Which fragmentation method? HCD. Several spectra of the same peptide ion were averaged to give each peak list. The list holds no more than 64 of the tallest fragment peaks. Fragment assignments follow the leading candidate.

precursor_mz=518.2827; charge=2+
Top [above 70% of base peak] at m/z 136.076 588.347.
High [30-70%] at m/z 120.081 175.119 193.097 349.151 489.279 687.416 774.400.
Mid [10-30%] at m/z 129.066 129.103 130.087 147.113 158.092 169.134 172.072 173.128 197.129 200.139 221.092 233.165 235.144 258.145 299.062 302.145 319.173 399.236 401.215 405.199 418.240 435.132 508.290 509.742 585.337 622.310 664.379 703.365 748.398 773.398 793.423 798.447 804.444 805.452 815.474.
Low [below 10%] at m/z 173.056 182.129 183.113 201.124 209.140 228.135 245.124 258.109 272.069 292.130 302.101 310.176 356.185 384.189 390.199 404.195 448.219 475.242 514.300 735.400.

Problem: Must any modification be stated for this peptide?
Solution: The answer is no.

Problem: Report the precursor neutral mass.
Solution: Neutral mass: 1034.551 Da; formula: (m/z − 1.00728) × 2.

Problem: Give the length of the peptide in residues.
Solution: Number of residues: 10.

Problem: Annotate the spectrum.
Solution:
y1+ +R: 175.119
y3+ +SG: 319.173
y4+ +V: 418.240
y5+ +A: 489.279
y6+ +V: 588.347
y7+ +V: 687.416
y8+ +Q: 815.474
b2+ +GY: 221.092
b3+ +Q: 349.151
b4+ +V: 448.219
y1-NH3+: 158.092
y3-NH3+: 302.145
y4-NH3+: 401.215
y8-NH3+: 798.447
y8-H2O++: 399.236
a2+: 193.097
internal QV-CO: 200.139
internal QV: 228.135
internal AVS: 258.145
internal YQ: 292.130
imm(Y): 136.076

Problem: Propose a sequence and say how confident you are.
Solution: {"GYQVVAVSGR": "firm, 99%"}

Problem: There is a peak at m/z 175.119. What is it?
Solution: The ion at m/z 175.119 is y1+, corresponding to the last residue (R), charge 1+.

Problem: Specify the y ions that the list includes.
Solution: y1, y3, y4, y5, y6, y7 and y8.

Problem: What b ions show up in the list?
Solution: b2, b3 and b4.